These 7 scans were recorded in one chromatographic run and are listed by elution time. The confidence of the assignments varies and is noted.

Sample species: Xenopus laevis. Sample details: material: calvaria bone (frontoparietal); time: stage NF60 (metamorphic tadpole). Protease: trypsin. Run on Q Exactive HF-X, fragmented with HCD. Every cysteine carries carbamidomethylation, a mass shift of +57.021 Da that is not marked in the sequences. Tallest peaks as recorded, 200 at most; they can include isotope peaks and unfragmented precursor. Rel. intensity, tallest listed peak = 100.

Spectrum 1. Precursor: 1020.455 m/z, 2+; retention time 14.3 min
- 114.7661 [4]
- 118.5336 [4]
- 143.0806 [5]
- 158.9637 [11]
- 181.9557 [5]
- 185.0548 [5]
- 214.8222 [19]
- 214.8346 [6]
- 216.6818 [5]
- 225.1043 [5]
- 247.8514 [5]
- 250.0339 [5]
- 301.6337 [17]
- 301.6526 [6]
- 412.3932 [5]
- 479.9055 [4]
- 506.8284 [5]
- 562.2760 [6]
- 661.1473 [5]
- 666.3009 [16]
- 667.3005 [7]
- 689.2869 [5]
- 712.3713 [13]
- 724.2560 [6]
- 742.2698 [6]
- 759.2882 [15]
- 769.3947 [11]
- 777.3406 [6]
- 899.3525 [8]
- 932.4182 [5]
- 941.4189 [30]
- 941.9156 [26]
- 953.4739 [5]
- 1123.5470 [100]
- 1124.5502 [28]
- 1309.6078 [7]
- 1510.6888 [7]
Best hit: GTP(+15.99)GGSGSNGEP(+15.99)GPSGPP(+15.99)GAAGAR [very low, 35%] / other [medium, 65%]
Neutral mass: 2038.895 Da
Ions assigned: 712.3713 y_8, 769.3947 y_9, 953.4739 y_11, 1123.5470 y_13, 562.2760 y_13 2+, 1309.6078 y_15, 1510.6888 y_17, 941.4189 y_22 2+, 932.4182 y_22-H2O 2+, 899.3525 b_11-H2O, 143.0806 int AA, 941.9156 y_22 2+ iso1, 1124.5502 y_13 iso1

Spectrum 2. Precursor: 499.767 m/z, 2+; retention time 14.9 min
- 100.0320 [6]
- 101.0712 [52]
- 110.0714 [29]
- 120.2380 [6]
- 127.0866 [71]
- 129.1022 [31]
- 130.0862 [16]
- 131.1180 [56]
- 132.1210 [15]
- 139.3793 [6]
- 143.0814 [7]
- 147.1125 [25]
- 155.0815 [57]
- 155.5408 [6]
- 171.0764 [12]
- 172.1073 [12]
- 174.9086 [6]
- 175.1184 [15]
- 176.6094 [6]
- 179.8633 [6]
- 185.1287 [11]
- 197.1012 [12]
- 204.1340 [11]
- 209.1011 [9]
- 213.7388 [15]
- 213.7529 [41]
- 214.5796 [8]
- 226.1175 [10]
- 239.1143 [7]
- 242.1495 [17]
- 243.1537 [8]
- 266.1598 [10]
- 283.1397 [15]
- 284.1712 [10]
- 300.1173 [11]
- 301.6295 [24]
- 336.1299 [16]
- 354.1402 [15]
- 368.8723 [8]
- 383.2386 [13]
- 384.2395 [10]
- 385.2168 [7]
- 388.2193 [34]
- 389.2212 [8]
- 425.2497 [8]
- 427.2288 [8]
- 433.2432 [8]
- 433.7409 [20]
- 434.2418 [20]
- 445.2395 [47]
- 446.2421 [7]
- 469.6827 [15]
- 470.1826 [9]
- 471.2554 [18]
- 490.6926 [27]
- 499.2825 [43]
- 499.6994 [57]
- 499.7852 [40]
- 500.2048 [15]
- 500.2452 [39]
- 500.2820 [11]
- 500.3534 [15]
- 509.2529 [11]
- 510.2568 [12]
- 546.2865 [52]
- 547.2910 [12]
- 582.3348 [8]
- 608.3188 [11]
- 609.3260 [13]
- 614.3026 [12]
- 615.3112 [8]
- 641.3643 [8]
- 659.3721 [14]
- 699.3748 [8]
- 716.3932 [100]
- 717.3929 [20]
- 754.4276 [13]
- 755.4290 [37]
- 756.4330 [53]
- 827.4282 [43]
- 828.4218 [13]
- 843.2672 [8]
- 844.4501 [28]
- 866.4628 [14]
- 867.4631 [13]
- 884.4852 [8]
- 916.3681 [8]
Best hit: GPQGLTGPSGK [high, 99%]
Neutral mass: 997.519 Da
Order not fixed by the main ion series: P8-S9
Ions assigned: 147.1125 y_1, 204.1340 y_2, 388.2193 y_4, 445.2395 y_5, 546.2865 y_6, 659.3721 y_7, 716.3932 y_8, 844.4501 y_9, 471.2554 y_10 2+, 155.0815 b_2, 283.1397 b_3, 129.1022 y_1-H2O, 130.0862 y_1-NH3, 427.2288 y_5-H2O, 641.3643 y_7-H2O, 827.4282 y_9-NH3, 127.0866 a_2, 226.1175 int PQ, 101.0712 imm Q, 389.2212 y_4 iso1, 446.2421 y_5 iso1, 547.2910 y_6 iso1, 717.3929 y_8 iso1

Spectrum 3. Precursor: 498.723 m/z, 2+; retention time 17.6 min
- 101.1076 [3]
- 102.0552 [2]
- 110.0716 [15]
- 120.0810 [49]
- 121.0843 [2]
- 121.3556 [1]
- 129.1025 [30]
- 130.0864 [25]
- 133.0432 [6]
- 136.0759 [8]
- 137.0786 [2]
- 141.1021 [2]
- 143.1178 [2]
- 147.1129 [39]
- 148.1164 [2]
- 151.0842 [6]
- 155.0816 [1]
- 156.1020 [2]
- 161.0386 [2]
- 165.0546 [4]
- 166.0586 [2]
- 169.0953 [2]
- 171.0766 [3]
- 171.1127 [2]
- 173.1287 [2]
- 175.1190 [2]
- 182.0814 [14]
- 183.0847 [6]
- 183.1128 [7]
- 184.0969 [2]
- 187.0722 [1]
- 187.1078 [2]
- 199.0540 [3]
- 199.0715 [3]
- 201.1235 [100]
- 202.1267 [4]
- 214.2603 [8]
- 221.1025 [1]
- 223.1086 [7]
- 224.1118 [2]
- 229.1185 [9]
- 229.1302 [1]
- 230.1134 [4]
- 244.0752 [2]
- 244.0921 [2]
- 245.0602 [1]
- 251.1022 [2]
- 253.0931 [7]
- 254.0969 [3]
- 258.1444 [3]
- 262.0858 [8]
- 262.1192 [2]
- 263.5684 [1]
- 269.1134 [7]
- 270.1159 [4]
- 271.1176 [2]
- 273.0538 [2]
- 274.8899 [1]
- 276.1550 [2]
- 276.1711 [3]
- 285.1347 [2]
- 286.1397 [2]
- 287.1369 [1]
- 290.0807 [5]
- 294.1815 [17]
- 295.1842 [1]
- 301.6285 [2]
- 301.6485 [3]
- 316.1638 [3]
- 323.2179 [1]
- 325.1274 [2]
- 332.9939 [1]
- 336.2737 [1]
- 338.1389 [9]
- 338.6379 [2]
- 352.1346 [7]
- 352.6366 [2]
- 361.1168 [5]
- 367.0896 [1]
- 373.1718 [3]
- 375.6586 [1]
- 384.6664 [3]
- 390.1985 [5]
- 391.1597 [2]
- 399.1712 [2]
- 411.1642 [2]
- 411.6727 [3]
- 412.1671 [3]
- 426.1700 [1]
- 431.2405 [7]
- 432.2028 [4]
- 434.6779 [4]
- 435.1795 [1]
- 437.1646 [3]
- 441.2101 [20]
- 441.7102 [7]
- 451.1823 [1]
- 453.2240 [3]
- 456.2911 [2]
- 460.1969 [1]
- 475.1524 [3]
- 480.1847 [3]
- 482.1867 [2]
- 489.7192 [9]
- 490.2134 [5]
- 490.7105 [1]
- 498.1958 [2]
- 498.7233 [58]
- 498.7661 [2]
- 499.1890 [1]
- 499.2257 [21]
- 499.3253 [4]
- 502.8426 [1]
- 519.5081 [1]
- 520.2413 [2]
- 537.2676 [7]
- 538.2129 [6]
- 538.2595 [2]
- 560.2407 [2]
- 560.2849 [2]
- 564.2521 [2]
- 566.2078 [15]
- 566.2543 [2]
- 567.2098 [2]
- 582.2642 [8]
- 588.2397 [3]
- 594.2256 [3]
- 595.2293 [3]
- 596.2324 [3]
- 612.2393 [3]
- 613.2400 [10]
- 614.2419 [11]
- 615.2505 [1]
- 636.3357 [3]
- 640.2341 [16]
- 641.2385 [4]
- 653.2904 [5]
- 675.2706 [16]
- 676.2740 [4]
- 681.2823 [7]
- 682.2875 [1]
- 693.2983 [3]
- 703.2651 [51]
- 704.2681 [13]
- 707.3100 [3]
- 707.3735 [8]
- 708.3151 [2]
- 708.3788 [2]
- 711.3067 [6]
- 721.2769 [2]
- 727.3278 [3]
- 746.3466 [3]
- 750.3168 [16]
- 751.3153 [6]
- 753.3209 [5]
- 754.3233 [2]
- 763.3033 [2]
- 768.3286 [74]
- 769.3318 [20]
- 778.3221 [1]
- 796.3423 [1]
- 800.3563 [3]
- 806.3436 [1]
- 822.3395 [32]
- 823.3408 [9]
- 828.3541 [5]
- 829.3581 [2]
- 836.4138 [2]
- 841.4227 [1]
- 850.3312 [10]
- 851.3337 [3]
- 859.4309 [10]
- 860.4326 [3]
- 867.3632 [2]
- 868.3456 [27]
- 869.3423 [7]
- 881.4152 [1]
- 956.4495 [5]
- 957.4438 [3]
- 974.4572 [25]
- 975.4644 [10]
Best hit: DLGEEHFK and a sodium ion in place of a proton (+21.982 Da), position not fixed by the fragments [fairly high, 90%]
Neutral mass: 995.431 Da
Ions assigned: 147.1129 y_1, 294.1815 y_2, 431.2405 y_3, 560.2849 y_4, 711.3067 y_5, 768.3286 y_6, 384.6664 y_6 2+, 881.4152 y_7, 441.2101 y_7 2+, 229.1185 b_2, 437.1646 b_4, 566.2078 b_5, 703.2651 b_6, 352.1346 b_6 2+, 850.3312 b_7, 129.1025 y_1-H2O, 130.0864 y_1-NH3, 276.1711 y_2-H2O, 693.2983 y_5-H2O, 750.3168 y_6-H2O, 375.6586 y_6-H2O 2+, 432.2028 y_7-H2O 2+, 201.1235 a_2, 258.1444 a_3, 538.2129 a_5, 675.2706 a_6, 822.3395 a_7, 489.7192 parent-H2O 2+, 490.2134 parent-NH3 2+, 498.7233 parent 2+, 143.1178 int LG-CO, 171.1127 int LG, 285.1347 int HF, 451.1823 int LGE(+21.98)E, 475.1524 int GE(+21.98)EH, 101.1076 imm K, 102.0552 imm E, 110.0716 imm H, 120.0810 imm F, 121.0843 imm F iso1, 148.1164 y_1 iso1, 202.1267 a_2 iso1, 295.1842 y_2 iso1, 352.6366 b_6 2+ iso1, 441.7102 y_7 2+ iso1, 490.7105 parent-NH3 2+ iso1, 499.2257 parent 2+ iso1, 567.2098 b_5 iso1, 676.2740 a_6 iso1, 704.2681 b_6 iso1, 751.3153 y_6-H2O iso1, 769.3318 y_6 iso1, 823.3408 a_7 iso1, 851.3337 b_7 iso1

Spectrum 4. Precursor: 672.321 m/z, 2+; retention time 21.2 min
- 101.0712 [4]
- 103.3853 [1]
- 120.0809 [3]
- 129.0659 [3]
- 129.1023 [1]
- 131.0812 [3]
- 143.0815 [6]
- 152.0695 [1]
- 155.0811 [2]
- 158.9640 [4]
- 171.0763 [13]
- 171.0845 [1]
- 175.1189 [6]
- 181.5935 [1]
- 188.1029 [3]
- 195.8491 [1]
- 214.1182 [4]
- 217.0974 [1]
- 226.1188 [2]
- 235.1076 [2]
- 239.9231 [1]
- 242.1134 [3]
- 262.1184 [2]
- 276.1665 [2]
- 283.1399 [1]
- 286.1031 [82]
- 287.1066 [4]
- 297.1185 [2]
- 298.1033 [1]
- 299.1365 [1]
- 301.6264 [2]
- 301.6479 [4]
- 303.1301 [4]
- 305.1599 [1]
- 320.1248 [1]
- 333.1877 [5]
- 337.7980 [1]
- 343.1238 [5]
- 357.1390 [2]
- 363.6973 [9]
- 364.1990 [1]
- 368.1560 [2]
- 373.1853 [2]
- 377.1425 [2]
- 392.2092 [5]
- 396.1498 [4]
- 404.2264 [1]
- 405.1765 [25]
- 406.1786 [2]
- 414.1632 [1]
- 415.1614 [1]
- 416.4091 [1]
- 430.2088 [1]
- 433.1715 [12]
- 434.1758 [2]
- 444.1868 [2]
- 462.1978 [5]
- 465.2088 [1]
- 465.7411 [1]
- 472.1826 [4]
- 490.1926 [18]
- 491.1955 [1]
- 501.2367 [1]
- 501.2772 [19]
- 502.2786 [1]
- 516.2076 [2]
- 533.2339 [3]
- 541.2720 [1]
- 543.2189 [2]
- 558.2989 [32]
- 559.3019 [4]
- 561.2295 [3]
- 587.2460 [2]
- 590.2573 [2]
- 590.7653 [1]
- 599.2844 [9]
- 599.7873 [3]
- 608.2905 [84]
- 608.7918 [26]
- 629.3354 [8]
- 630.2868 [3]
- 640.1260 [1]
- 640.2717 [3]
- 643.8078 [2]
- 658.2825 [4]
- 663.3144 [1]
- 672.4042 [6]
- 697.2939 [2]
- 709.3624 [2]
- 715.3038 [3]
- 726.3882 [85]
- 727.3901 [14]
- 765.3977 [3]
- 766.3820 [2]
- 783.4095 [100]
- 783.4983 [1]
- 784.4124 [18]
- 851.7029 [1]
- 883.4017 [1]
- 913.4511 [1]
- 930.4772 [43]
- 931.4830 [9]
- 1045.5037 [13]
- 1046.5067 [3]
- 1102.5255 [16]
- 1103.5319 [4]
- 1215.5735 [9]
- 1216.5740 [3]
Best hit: GAP(+15.99)GDFGPAGPAGTR [fairly high, 90%]
Neutral mass: 1342.627 Da
Order not fixed by the main ion series: none
Ions assigned: 175.1189 y_1, 276.1665 y_2, 333.1877 y_3, 404.2264 y_4, 501.2772 y_5, 558.2989 y_6, 629.3354 y_7, 726.3882 y_8, 363.6973 y_8 2+, 783.4095 y_9, 392.2092 y_9 2+, 930.4772 y_10, 465.7411 y_10 2+, 1045.5037 y_11, 1102.5255 y_12, 1215.5735 y_13, 608.2905 y_13 2+, 643.8078 y_14 2+, 129.0659 b_2, 242.1134 b_3, 299.1365 b_4, 414.1632 b_5, 561.2295 b_6, 715.3038 b_8, 541.2720 y_6-NH3, 709.3624 y_8-NH3, 765.3977 y_9-H2O, 766.3820 y_9-NH3, 913.4511 y_10-NH3, 599.2844 y_13-H2O 2+, 396.1498 b_5-H2O, 543.2189 b_6-H2O, 697.2939 b_8-H2O, 101.0712 a_2, 214.1182 a_3, 533.2339 a_6, 663.3144 parent-H2O 2+, 143.0815 int P(+15.99)G-CO, 155.0811 int GP, 171.0763 int P(+15.99)G, 226.1188 int GPA, 283.1399 int GPAG, 286.1031 int P(+15.99)GD, 320.1248 int GDF, 357.1390 int AP(+15.99)GD, 373.1853 int FGPA, 377.1425 int GDFG, 433.1715 int P(+15.99)GDF, 490.1926 int P(+15.99)GDFG, 587.2460 int P(+15.99)GDFGP, 120.0809 imm F, 287.1066 int P(+15.99)GD iso1, 364.1990 y_8 2+ iso1, 434.1758 int P(+15.99)GDF iso1, 491.1955 int P(+15.99)GDFG iso1, 502.2786 y_5 iso1, 559.3019 y_6 iso1, 599.7873 y_13-H2O 2+ iso1, 608.7918 y_13 2+ iso1, 727.3901 y_8 iso1, 784.4124 y_9 iso1, 931.4830 y_10 iso1, 1046.5067 y_11 iso1, 1103.5319 y_12 iso1, 1216.5740 y_13 iso1

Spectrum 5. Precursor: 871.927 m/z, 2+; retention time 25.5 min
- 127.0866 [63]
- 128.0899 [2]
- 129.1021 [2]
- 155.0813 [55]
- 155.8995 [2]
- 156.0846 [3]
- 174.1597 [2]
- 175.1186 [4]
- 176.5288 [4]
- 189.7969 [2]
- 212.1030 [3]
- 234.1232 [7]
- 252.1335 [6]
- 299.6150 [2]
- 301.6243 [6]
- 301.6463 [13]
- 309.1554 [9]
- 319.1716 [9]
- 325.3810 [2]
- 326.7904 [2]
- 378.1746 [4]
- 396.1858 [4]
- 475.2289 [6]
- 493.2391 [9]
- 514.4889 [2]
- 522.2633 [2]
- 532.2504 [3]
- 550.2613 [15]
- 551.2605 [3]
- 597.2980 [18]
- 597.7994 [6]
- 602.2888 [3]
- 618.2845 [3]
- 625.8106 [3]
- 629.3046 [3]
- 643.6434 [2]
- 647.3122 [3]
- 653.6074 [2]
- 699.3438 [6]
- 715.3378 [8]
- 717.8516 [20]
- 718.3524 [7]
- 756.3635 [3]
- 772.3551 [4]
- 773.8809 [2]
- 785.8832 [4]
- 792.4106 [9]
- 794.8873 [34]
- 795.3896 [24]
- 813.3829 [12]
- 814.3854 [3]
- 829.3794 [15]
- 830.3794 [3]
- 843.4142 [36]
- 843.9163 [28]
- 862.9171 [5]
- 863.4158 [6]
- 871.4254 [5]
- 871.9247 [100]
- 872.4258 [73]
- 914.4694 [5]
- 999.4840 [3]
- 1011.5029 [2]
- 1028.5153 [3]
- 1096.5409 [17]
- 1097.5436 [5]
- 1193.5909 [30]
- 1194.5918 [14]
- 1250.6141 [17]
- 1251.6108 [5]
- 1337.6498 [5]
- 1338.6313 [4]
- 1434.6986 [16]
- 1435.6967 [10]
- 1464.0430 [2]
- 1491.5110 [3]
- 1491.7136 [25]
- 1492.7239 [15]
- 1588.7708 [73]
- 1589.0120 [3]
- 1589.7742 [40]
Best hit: GPPGPSGPPGLGGPP(+15.99)GESGR [medium, 70%] / GPPGPSGPPGLGGP(+15.99)PGESGR [very low, 5%] / other [very low, 25%]
Neutral mass: 1741.839 Da
Ions assigned, assuming the first: 175.1186 y_1, 319.1716 y_3, 618.2845 y_6, 715.3378 y_7, 772.3551 y_8, 829.3794 y_9, 999.4840 y_11, 1096.5409 y_12, 1193.5909 y_13, 597.2980 y_13 2+, 1250.6141 y_14, 625.8106 y_14 2+, 1337.6498 y_15, 1434.6986 y_16, 717.8516 y_16 2+, 1491.7136 y_17, 1588.7708 y_18, 794.8873 y_18 2+, 843.4142 y_19 2+, 155.0813 b_2, 252.1335 b_3, 309.1554 b_4, 493.2391 b_6, 550.2613 b_7, 647.3122 b_8, 914.4694 b_11, 1028.5153 b_13, 785.8832 y_18-H2O 2+, 234.1232 b_3-H2O, 475.2289 b_6-H2O, 532.2504 b_7-H2O, 629.3046 b_8-H2O, 127.0866 a_2, 522.2633 a_7, 862.9171 parent-H2O 2+, 863.4158 parent-NH3 2+, 871.9247 parent 2+, 212.1030 int GGP, 396.1858 int PGPSG, 128.0899 a_2 iso1, 156.0846 b_2 iso1, 551.2605 b_7 iso1, 597.7994 y_13 2+ iso1, 718.3524 y_16 2+ iso1, 795.3896 y_18 2+ iso1, 830.3794 y_9 iso1, 843.9163 y_19 2+ iso1, 872.4258 parent 2+ iso1, 1097.5436 y_12 iso1, 1194.5918 y_13 iso1, 1251.6108 y_14 iso1, 1435.6967 y_16 iso1, 1492.7239 y_17 iso1, 1589.7742 y_18 iso1

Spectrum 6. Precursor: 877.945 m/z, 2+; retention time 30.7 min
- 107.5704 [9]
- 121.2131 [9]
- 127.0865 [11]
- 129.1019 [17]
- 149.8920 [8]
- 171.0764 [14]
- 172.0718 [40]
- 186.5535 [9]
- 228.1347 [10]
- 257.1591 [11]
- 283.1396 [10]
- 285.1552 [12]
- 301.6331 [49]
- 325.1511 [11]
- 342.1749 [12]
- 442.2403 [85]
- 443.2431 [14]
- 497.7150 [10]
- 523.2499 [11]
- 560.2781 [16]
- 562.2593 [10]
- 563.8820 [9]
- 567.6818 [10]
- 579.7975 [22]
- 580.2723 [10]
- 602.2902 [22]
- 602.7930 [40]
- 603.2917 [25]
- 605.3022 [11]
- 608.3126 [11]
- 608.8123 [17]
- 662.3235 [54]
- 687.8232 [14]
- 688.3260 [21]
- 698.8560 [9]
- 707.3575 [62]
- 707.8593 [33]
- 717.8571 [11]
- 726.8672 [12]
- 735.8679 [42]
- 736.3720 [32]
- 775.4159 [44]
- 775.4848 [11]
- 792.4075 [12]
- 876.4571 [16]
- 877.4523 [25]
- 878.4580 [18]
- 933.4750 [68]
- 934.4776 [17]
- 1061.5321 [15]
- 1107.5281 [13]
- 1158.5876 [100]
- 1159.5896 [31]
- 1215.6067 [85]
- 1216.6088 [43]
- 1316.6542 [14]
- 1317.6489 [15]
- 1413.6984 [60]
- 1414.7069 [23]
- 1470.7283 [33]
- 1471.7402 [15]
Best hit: GNLGPTGPQGTLGYP(+15.99)GPR [medium, 65%] / other [very low, 35%]
Neutral mass: 1753.875 Da
Ions assigned: 442.2403 y_4, 605.3022 y_5, 662.3235 y_6, 933.4750 y_9, 1061.5321 y_10, 1158.5876 y_11, 579.7975 y_11 2+, 1215.6067 y_12, 608.3126 y_12 2+, 1316.6542 y_13, 1413.6984 y_14, 707.3575 y_14 2+, 1470.7283 y_15, 735.8679 y_15 2+, 792.4075 y_16 2+, 172.0718 b_2, 285.1552 b_3, 342.1749 b_4, 726.8672 y_15-H2O 2+, 325.1511 b_4-NH3, 523.2499 b_6-NH3, 580.2723 b_7-NH3, 257.1591 a_3, 171.0764 int P(+15.99)G, 228.1347 int NL, 283.1396 int GPQ, 443.2431 y_4 iso1, 608.8123 y_12 2+ iso1, 707.8593 y_14 2+ iso1, 736.3720 y_15 2+ iso1, 934.4776 y_9 iso1, 1159.5896 y_11 iso1, 1216.6088 y_12 iso1, 1317.6489 y_13 iso1, 1414.7069 y_14 iso1, 1471.7402 y_15 iso1

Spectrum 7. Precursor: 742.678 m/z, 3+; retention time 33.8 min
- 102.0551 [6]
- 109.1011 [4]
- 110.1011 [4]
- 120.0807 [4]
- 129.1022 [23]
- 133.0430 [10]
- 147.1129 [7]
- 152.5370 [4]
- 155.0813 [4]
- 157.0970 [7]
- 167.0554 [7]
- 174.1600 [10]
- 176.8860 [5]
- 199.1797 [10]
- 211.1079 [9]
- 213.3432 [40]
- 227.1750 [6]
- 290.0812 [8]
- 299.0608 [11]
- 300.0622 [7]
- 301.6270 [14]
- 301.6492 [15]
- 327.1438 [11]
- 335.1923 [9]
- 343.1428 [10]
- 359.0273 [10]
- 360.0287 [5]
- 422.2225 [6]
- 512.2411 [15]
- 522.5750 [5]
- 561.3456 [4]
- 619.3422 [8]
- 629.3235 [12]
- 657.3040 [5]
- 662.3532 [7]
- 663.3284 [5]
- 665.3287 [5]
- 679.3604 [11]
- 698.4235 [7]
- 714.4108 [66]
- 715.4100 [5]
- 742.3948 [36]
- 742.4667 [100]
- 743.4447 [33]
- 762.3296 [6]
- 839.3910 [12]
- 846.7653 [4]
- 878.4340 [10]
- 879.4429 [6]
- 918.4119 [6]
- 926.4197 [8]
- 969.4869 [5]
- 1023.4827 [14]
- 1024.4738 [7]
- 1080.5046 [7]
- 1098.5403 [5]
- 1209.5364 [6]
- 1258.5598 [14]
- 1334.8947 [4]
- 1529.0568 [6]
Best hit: LSCIQCVGVEGPSCSGISTSK [high, 99%]
Neutral mass: 2225.012 Da
Cleavage: one end was not made by the enzyme
Order not fixed by the main ion series: L1-C6, V7-G8, S15-I17, T19-S20
Ions assigned: 147.1129 y_1, 335.1923 y_3, 422.2225 y_4, 679.3604 y_7, 839.3910 y_8, 926.4197 y_9, 1023.4827 y_10, 512.2411 y_10 2+, 1080.5046 y_11, 1209.5364 y_12, 762.3296 b_6, 918.4119 b_8, 129.1022 y_1-H2O, 343.1428 b_3-H2O, 102.0551 imm E, 133.0430 imm C(cam)